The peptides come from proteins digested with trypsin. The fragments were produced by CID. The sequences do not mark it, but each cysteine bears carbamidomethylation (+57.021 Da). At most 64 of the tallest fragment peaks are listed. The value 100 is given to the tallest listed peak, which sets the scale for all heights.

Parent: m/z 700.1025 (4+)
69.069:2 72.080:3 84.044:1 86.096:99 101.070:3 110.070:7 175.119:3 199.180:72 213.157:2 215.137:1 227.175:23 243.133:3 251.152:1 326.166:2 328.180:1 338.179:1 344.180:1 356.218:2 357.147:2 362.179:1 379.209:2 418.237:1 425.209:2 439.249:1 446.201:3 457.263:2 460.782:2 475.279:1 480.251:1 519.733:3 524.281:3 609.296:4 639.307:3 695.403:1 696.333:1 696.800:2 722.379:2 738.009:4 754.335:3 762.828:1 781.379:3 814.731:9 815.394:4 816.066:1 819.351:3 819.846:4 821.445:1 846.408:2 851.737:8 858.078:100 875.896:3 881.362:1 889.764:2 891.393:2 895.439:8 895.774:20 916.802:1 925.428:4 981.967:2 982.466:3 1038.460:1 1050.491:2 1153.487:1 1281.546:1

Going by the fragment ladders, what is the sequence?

The precursor has m/z 700.1025 and charge 4+, which gives a neutral mass of 2796.381 Da.

y ladder, read from the C-terminal end, beginning with water plus a proton (19.018):
y1 175.119: +156.101 = R
y2 338.179: +163.060 = Y
y3 425.209: +87.030 = S
y4 524.281: +99.072 = V
y5 639.307: +115.026 = D
y6 754.335: +115.028 = D
y7 891.393: +137.058 = H
y8 1038.460: +147.067 = F
y9 1153.487: +115.027 = D
y10 1281.546: +128.059 = Q
Whole peptide (MH+) minus the last y ion: 1515.84 = a gap of unknown composition

We read the b series from the N-terminus, starting from a proton (1.007):
b2 227.175: +226.168 = perhaps L/I + L/I
b3 356.218: +129.043 = E
b4 457.263: +101.045 = T

From b 457.263, y 1281.546 and the neutral mass: 1059.59 = a gap of unknown composition

What the steps support is <gap 226.168>ET<gap 1059.59>QDFHDDVSYR; they leave the rest open.

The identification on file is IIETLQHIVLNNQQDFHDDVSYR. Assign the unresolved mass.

II weighs 226.168, for the gap of 226.168.
LQHIVLNNQ weighs 1059.583, for the gap of 1059.59.
Peptide mass: 2796.383 Da (calculated).

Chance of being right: 0.99
Explained peaks: 72.08 is immonium V, 84.04 is immonium E-H2O, 86.10 is immonium L/I, 101.07 is immonium Q, 110.07 is immonium H, 175.12 is y1, 199.18 is a2, 213.16 is internal IV, 215.14 is internal TL, 227.18 is b2, 243.13 is internal IE, 251.15 is internal HI, 338.18 is y2, 344.18 is internal IET, 356.22 is b3, 379.21 is internal LQH, 418.24 is b7++, 425.21 is y3, 439.25 is b4-H2O, 446.20 is y7++, 457.26 is b4, 519.73 is y8++, 524.28 is y4, 639.31 is y5, 696.80 is y11-NH3++, 754.34 is y6, 814.73 is y20+++, 819.35 is y13++, 819.85 is y13++ isotope, 875.90 is y14++, 891.39 is y7, 895.44 is y22+++, 895.77 is y22+++ isotope, 925.43 is y15++, 981.97 is y16++, 982.47 is y16++ isotope, 1038.46 is y8, 1050.49 is y17++, 1153.49 is y9, 1281.55 is y10